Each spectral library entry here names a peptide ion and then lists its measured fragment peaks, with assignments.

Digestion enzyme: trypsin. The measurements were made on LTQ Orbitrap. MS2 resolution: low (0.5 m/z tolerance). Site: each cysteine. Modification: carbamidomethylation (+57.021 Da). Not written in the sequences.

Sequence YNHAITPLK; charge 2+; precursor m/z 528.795
(261.1, 4) <b2-17>
(278.2, 5) <b2>
(357.3, 8) <y3>
(358.3, 1) <y3 iso1>
(381.3, 1)
(383.3, 1)
(390.2, 41) <y7^2>
(391.0, 15)
(397.1, 7) <b3-18>
(398.2, 2)
(415.2, 6) <b3>
(429.1, 3)
(430.0, 1)
(436.8, 2)
(440.4, 2)
(446.6, 2)
(447.4, 3)
(452.7, 1)
(457.8, 2)
(458.5, 14) <y4>
(459.5, 2) <y4 iso1>
(467.8, 1)
(469.4, 2) <b4-17>
(471.7, 2)
(474.0, 1)
(478.0, 2)
(486.3, 6) <b4>
(487.4, 2) <b4 iso1>
(491.9, 1)
(494.0, 1)
(496.6, 2)
(498.8, 1)
(501.1, 2)
(502.7, 3)
(505.6, 2)
(507.0, 8)
(510.5, 10)
(511.5, 77)
(513.8, 2)
(517.3, 1)
(519.4, 14)
(520.2, 100) <parent-18^2>
(521.0, 32)
(522.3, 2)
(523.2, 2)
(553.3, 1)
(571.5, 9) <y5>
(572.5, 2) <y5 iso1>
(582.4, 1)
(599.4, 11) <b5>
(600.4, 2) <b5 iso1>
(642.5, 17) <y6>
(643.6, 3) <y6 iso1>
(682.5, 2)
(700.4, 6) <b6>
(779.6, 18) <y7>
(780.6, 6)
(856.6, 2)
(859.6, 1)
(892.3, 1)
(893.4, 2)
(894.6, 1)
(910.5, 7) <b8>
(911.6, 2) <b8 iso1>
Confidence: high, 99%

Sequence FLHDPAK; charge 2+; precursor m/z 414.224
(129.0, 3)
(147.1, 3) <y1>
(175.1, 4)
(213.1, 2)
(233.2, 16) <a2>
(253.2, 10)
(261.2, 6) <b2>
(284.2, 30) <y5^2>
(301.3, 3)
(313.3, 3)
(315.2, 80) <y3>
(316.3, 8)
(340.8, 4)
(343.3, 5)
(357.3, 2)
(358.3, 2)
(372.9, 6)
(379.2, 5)
(380.2, 3)
(382.2, 3)
(383.6, 2)
(384.6, 3)
(390.7, 4)
(392.0, 2)
(395.7, 3)
(396.8, 26)
(398.2, 5) <b3>
(399.0, 2)
(400.2, 5)
(402.1, 3)
(404.5, 6)
(405.2, 19) <parent-18^2>
(406.1, 44) <parent-17^2>
(408.5, 5)
(409.1, 2)
(425.3, 2)
(430.4, 5)
(431.2, 2)
(432.5, 2)
(433.3, 2)
(441.3, 3)
(446.6, 2)
(449.4, 2)
(486.5, 10)
(495.4, 3)
(513.3, 100) <b4>
(514.3, 17) <b4 iso1>
(549.5, 5)
(556.9, 2)
(567.3, 35) <y5>
(568.5, 7) <y5 iso1>
(597.6, 2)
(615.6, 3)
(625.4, 3)
(626.7, 2)
(653.5, 5)
(654.4, 9)
(671.6, 5)
(672.6, 3)
(680.4, 2)
(681.4, 12) <b6>
(682.4, 4) <b6 iso1>
(768.6, 3)
(769.5, 2)
Confidence: high, 98%

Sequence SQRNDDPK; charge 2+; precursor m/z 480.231
(175.1, 3)
(183.2, 3)
(211.2, 3)
(215.2, 4)
(225.1, 3)
(226.0, 5)
(227.2, 4)
(244.2, 5) <y2>
(245.2, 2)
(278.2, 6)
(290.3, 4)
(328.1, 5)
(354.2, 8) <b3-18>
(372.7, 4)
(378.4, 4)
(403.3, 3)
(413.2, 2)
(414.4, 3)
(423.1, 2)
(438.8, 7)
(441.2, 17)
(442.2, 3)
(448.7, 8)
(452.5, 3)
(457.0, 4)
(458.6, 2)
(461.9, 13)
(463.0, 3)
(464.2, 3)
(465.9, 3)
(468.2, 3)
(471.0, 100) <parent-18^2>
(471.9, 5)
(473.9, 11)
(474.8, 3)
(501.2, 8)
(517.3, 19)
(518.4, 6)
(555.6, 2)
(588.4, 15) <y5>
(605.2, 11)
(605.8, 6)
(606.6, 4)
(609.8, 4)
(630.5, 17)
(631.4, 8)
(649.6, 4)
(664.3, 9)
(668.5, 3)
(713.4, 5)
(714.5, 16)
(715.5, 11)
(717.5, 4)
(743.6, 15)
(744.5, 12)
(745.5, 3)
(747.7, 3)
(748.6, 9)
(749.6, 4)
(755.7, 6)
(756.6, 4)
(795.2, 4)
(811.6, 2)
(812.6, 4)
Confidence: fairly high, 90%

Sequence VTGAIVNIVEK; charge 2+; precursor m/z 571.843
(201.2, 8) <b2>
(258.2, 4)
(276.3, 4) <y2>
(301.3, 7) <a4>
(329.2, 11) <b4>
(341.3, 11)
(375.3, 7) <y3>
(388.1, 6)
(397.3, 5)
(414.5, 5)
(424.3, 7) <b5-18>
(442.3, 28) <b5>
(467.7, 4)
(513.6, 4)
(514.3, 5)
(522.5, 5)
(525.1, 5)
(530.2, 10)
(535.5, 5)
(536.6, 4)
(537.6, 4)
(539.4, 5)
(540.3, 5)
(541.4, 22) <b6>
(545.5, 7)
(547.6, 4)
(548.6, 9)
(549.7, 10)
(550.6, 8)
(553.2, 22)
(554.2, 24)
(555.4, 5)
(556.4, 9)
(557.0, 4)
(559.0, 8)
(559.9, 8)
(562.3, 100)
(563.1, 80)
(565.2, 41)
(566.0, 17)
(602.5, 29) <y5>
(643.4, 5)
(652.5, 4)
(691.4, 4)
(692.6, 6)
(701.6, 57) <y6>
(743.2, 14)
(744.4, 12)
(750.2, 5)
(751.5, 5) <b8-17>
(762.4, 5)
(763.1, 5)
(765.6, 4)
(768.6, 5) <b8>
(784.5, 5)
(799.8, 7)
(800.7, 7)
(814.0, 7)
(814.6, 26) <y7>
(864.6, 5)
(867.7, 13) <b9>
(930.6, 9)
(942.6, 55) <y9>
(996.7, 19) <b10>
Confidence: high, 99%

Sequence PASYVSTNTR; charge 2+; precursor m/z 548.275
(169.1, 2) <b2>
(256.2, 4) <b3>
(276.3, 3) <y2>
(288.3, 3)
(317.3, 2)
(329.1, 2)
(390.5, 5) <y3>
(401.2, 14) <b4-18>
(402.2, 3) <b4-18 iso1>
(419.2, 6) <b4>
(428.1, 2)
(433.9, 2)
(441.3, 3)
(447.5, 3)
(448.4, 1)
(449.4, 2)
(455.6, 7)
(456.5, 3)
(457.7, 2)
(458.4, 2)
(486.1, 2)
(488.2, 7)
(489.8, 2)
(490.5, 6)
(491.4, 9) <y4>
(492.3, 2) <y4 iso1>
(493.2, 4)
(499.7, 2)
(500.4, 4) <b5-18>
(502.7, 2)
(504.1, 4)
(506.7, 28)
(507.9, 5)
(510.5, 2)
(512.0, 2)
(512.7, 2)
(513.5, 3)
(515.7, 2)
(516.5, 6)
(518.2, 13) <b5>
(520.5, 3)
(524.8, 8)
(525.6, 4)
(529.6, 11)
(530.3, 13)
(531.0, 14)
(532.4, 3)
(534.1, 2)
(538.7, 26)
(539.5, 100) <parent-18^2>
(540.4, 4)
(541.8, 10)
(578.3, 30) <y5>
(579.6, 6)
(670.6, 2)
(677.5, 22) <y6>
(678.6, 6) <y6 iso1>
(840.6, 8) <y7>
(877.7, 2)
(894.6, 1)
(911.3, 2)
(927.5, 27) <y8>
(928.5, 7) <y8 iso1>
(998.8, 3)
Confidence: high, 99%